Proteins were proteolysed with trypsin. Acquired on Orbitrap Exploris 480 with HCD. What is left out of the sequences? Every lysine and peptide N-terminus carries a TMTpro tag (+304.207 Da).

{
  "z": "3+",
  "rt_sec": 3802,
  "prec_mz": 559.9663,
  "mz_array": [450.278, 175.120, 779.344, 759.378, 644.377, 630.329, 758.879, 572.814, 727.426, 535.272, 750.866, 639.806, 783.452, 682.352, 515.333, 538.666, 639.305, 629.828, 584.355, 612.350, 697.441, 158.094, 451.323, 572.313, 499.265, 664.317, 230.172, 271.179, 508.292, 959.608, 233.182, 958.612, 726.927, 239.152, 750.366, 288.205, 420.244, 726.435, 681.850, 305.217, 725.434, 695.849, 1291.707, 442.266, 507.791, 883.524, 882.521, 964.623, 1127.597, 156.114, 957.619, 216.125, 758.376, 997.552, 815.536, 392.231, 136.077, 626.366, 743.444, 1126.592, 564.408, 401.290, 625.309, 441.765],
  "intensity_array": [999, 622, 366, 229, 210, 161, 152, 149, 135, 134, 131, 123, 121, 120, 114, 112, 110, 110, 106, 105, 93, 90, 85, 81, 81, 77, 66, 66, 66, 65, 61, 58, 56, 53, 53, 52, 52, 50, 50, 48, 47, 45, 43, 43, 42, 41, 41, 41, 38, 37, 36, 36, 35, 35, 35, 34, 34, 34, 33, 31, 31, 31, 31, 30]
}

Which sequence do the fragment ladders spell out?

For precursor m/z 559.9663 and charge 3+: neutral mass 1676.877 Da.

y series, reading in from the C-terminus, initial value water plus a proton (19.018):
y1 175.120: +156.102 = R
y2 288.205: +113.085 = L/I
y3 401.290: +113.085 = L/I
y4 515.333: +114.043 = N
y5 644.377: +129.044 = E
From the final y ion to the full peptide (MH+): 1033.51 = an unread stretch

The b series goes from the N-terminus, and its starting value is a proton (1.007):
b1 420.244: +419.237 = D with the terminal +304.21
b2 535.272: +115.028 = D
b3 664.317: +129.045 = E
b4 779.344: +115.027 = D

Joining the ladders at b 779.344 and y 644.377: 255.17 = a mass that would fit R + V

Combined: DDED[255.17]ENLLR. These steps give only the mass of each gap. Read L as L or I.

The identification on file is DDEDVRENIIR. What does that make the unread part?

VR weighs 255.170, for the gap of 255.17.
The whole peptide comes to 1676.865 Da, against 1676.877 measured.

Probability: 0.99
Peak annotations: 450.278 y7++; 175.120 y1; 779.344 b4; 644.377 y5; 630.329 y10++ isotope; 535.272 b2; 639.806 b8++ isotope; 783.452 y6-NH3; 515.333 y4; 639.305 b8++; 629.828 y10++; 158.094 y1-NH3; 572.313 y9++; 499.265 int. VREN; 664.317 b3; 271.179 y2-NH3; 288.205 y2; 420.244 b1; 305.217 cleaved tag; 695.849 b9++; 507.791 y8++; 883.524 y7-NH3 isotope; 882.521 y7-NH3; 1127.597 y9-NH3 isotope; 997.552 y8-NH3; 392.231 y6-NH3++; 626.366 y5-H2O; 1126.592 y9-NH3; 401.290 y3; 441.765 y7-NH3++